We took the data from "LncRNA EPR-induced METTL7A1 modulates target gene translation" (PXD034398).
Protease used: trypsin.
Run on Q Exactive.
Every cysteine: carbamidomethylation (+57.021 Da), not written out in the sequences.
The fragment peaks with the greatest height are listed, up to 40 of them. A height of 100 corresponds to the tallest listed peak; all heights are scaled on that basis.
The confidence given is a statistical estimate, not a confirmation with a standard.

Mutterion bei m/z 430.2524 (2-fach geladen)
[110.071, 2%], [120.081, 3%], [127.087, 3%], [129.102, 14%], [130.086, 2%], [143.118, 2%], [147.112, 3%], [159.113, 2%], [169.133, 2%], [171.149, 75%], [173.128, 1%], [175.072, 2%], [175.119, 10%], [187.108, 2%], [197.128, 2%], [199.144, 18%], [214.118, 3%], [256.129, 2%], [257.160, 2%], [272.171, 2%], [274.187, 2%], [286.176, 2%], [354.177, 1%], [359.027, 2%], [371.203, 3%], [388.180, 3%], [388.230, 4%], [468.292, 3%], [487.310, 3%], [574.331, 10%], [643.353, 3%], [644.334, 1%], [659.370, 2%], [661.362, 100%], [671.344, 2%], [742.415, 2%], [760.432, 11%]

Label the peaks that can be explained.
int(VS-CO): 159.113
a2: 171.149
int(SS): 175.072
y1: 175.119
int(VS): 187.108
b2: 199.144
int(VN): 214.118
y2-NH3: 257.160
y2: 274.187
b3: 286.176
y3-NH3: 371.203
int(SSVN): 388.180
y3: 388.230
y5: 574.331
y6-H2O: 643.353
y6-NH3: 644.334
y6: 661.362
y7-H2O: 742.415
y7: 760.432

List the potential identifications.
VVSSVNVR (firm, 99%)

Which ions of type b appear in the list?
b2 and b3.

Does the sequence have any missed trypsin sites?
No site was missed.